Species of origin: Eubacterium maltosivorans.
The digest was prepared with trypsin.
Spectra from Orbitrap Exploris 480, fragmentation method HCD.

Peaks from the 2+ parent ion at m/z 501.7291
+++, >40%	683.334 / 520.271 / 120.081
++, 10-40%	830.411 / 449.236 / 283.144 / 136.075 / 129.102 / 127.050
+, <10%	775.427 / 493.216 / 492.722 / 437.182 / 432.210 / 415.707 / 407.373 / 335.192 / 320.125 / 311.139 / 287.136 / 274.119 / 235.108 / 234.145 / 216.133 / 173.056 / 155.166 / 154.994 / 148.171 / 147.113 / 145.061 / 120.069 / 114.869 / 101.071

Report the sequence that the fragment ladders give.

The 2+ precursor at m/z 501.7291 corresponds to a neutral mass of 1001.444 Da.

y ions, from the C-terminus, starting at water plus a proton (19.018):
y1 147.113: +128.095 = K
y2 234.145: +87.032 = S
y3 335.192: +101.047 = T
y4 449.236: +114.044 = N
y5 520.271: +71.035 = A
y6 683.334: +163.063 = Y
y7 830.411: +147.077 = F
Last y ion to MH+: 172.04 = a gap that fits D + G (order open)

The b-ion series, read from the N-terminus, with a start of 1.007 (one proton):
b2 173.056: +172.049 = a gap that fits D + G (order open)
b3 320.125: +147.069 = F

Putting the steps together: [172.049]FYANTSK. This is not a full sequence.

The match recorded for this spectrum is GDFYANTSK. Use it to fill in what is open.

172.049 Da is GD, whose residues add up to 172.048.
Whole peptide: calculated 1001.445 Da, measured 1001.444.

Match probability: 0.99
Interpreted peaks: imm. F = 120.081, y5 = 520.271, y6 = 683.334, y4 = 449.236, internal FY-28 = 283.144, imm. Y = 136.075, y7 = 830.411, y1-18 = 129.102, b2 = 173.056, y3 = 335.192, y2 = 234.145, b3 = 320.125, internal YA = 235.108, a2 = 145.061, internal FY = 311.139, y7(2+) = 415.707, precursor-17(2+) = 493.216, precursor-18(2+) = 492.722, y1 = 147.113, y4-17 = 432.210, y2-18 = 216.133, internal ANT = 287.136